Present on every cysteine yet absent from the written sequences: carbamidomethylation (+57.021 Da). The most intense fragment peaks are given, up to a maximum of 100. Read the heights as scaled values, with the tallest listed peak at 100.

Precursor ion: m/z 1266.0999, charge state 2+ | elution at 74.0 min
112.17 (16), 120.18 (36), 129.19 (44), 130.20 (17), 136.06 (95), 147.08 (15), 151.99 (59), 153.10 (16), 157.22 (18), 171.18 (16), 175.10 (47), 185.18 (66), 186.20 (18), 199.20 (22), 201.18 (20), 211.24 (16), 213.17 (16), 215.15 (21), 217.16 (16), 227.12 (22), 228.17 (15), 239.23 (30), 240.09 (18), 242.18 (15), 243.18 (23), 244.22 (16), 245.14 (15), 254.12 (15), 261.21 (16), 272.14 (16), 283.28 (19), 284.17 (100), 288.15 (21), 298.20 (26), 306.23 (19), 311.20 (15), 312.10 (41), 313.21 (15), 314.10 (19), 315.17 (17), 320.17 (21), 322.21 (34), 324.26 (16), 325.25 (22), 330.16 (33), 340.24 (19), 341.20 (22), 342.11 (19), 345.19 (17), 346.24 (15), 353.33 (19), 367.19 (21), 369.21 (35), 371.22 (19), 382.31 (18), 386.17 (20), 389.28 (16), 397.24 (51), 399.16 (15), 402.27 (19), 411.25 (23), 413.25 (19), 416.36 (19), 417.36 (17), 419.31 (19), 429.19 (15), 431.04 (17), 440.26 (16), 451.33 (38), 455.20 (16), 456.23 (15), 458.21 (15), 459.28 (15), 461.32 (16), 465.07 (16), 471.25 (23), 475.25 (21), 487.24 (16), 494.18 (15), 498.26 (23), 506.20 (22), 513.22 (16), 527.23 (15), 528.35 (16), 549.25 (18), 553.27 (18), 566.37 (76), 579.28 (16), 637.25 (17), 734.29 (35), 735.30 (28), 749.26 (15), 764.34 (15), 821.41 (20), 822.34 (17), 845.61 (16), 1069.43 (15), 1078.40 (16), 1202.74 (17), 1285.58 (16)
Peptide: IAVLITDEFEDSEFTSPADEFR [secure, 99%]
PTMs: none | Calculated mass: 2530.1751 Da | Error: +4.0 ppm | Bond coverage: 12 of 21 | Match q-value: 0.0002 | Measured neutral mass: 2530.185 Da | Order not shown by the fragments: I1-A2, I5-D11, S12-E13, F14-T15
Peak identities: y1+ at 175.10, y2+ at 322.21, y3+ at 451.33, y4+ at 566.37, y5+ at 637.25, y6+ at 734.29, y7+ at 821.41, y9+ at 1069.43, y11+ at 1285.58, b2+ at 185.18, b3+ at 284.17, b4+ at 397.24, y4-NH3+ at 549.25, a2+ at 157.22, F immonium at 120.18

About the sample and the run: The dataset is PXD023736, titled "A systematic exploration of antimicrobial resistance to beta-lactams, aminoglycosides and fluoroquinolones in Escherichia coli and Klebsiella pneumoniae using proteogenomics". Sample species: Escherichia coli. Recorded for this sample: material: cell pellet; medium: Mueller-Hinton II broth; time: overnight culture. Cleaved with trypsin. Mass spectrometer: Orbitrap Fusion Lumos. Fragmentation method: HCD. MS2 resolution: low (0.5 m/z tolerance).